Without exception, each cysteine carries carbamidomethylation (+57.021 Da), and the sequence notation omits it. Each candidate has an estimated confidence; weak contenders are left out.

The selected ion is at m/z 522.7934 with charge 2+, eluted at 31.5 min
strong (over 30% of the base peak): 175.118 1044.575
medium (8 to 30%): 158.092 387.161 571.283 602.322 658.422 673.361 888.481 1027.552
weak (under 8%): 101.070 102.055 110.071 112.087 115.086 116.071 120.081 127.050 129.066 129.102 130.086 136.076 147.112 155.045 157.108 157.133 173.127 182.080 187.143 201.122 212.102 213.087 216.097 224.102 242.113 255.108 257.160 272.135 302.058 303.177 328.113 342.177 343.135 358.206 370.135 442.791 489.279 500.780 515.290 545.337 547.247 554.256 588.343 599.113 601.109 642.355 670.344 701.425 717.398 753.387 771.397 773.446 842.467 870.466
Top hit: RDDLAVTVR
P(correct): 99%
Modifications: none; Molecular formula: C43H77N15O15; Calculated monoisotopic mass: 1043.5724 Da; Explained intensity: 58%; Cleavages seen: 8 of 8; Measured neutral mass: 1043.572 Da; Residues the ladder does not order: none
Peak assignments: precursor (1044.575) | y1 (175.118) | b3 (387.161) | y6 (658.422) | b5 (571.283) | y8 (888.481) | y1-17 (158.092) | b7 (771.397) | immonium R-17 (112.087) | b6 (670.344) | a8 (842.467) | b7-18 (753.387) | b4-17^2 (242.113) | a6 (642.355) | y5 (545.337) | b2 (272.135) | y7 (773.446) | b3-17 (370.135) | y2-17 (257.160) | b5-17 (554.256) | b2-17 (255.108) | y1-18 (157.108) | b8 (870.466) | y3-17 (358.206)

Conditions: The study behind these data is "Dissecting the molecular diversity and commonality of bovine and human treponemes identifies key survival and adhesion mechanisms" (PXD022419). Proteins were subjected to digestion with trypsin. Mass spectrometer: Q Exactive.